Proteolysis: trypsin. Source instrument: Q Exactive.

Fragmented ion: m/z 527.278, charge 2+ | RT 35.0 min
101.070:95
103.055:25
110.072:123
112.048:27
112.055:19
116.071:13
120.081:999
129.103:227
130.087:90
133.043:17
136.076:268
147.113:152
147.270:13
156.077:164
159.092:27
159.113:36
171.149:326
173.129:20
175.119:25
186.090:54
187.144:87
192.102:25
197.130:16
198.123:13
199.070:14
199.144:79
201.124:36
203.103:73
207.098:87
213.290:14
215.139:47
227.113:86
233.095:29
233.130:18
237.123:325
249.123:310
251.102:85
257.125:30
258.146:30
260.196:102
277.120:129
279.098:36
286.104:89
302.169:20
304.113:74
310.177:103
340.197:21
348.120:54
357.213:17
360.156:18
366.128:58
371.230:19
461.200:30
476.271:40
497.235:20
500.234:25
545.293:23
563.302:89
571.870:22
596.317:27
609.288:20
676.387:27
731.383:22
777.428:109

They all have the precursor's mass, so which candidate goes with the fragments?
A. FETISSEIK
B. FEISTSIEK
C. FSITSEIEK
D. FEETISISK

Candidate A, FETISSEIK. The counts of b and y ions that match are 7 for A, 4 for B, 1 for C and 3 for D.

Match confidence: 99%
Annotation:
147.11	y1
260.20	y2
476.27	y4
563.30	y5
676.39	y6
777.43	y7
277.12	b2
129.10	y1-H2O
130.09	y1-NH3
371.23	y3-H2O
545.29	y5-H2O
360.16	b3-H2O
249.12	a2
286.10	internal-SSE-H2O
302.17	internal-TIS
304.11	internal-SSE
120.08	immonium F